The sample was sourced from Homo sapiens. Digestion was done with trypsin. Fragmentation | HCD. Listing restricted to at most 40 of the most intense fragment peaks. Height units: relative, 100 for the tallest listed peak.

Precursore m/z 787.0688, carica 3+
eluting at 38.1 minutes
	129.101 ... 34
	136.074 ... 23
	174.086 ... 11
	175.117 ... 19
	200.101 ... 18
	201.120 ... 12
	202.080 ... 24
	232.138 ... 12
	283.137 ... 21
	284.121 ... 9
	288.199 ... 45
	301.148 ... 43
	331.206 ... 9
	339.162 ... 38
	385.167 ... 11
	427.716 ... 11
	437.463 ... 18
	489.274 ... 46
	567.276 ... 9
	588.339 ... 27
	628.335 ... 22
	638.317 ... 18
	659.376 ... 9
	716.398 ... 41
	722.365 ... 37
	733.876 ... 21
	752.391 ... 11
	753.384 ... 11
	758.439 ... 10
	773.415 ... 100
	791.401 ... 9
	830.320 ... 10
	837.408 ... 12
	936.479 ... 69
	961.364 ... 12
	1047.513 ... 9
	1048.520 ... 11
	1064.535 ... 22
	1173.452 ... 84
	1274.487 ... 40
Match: Q[+0.9840]VQLDAQAAQQLQYGGAVGTVGR
Estimated probability: 45%
Could also be: QVQLDAQAAQ[+0.9840]QLQYGGAVGTVGR (20%); QVQLDAQAAQQ[+0.9840]LQYGGAVGTVGR (15%)
The peaks do not settle the modification site.
What each peak is (best match):
m/z 175.117: y1 +R
m/z 232.138: y2 +G
m/z 331.206: y3 +V
m/z 489.274: y5 +GT
m/z 588.339: y6 +V
m/z 659.376: y7 +A
m/z 716.398: y8 +G
m/z 773.415: y9 +G
m/z 936.479: y10 +Y
m/z 1064.535: y11 +Q
m/z 1047.513: y11-17
m/z 339.162: b3-18
m/z 567.276: b5-18
m/z 837.408: b8-18
m/z 201.120: a2
m/z 200.101: int. AQ
m/z 136.074: imm. Y
m/z 1048.520: y11-17 13C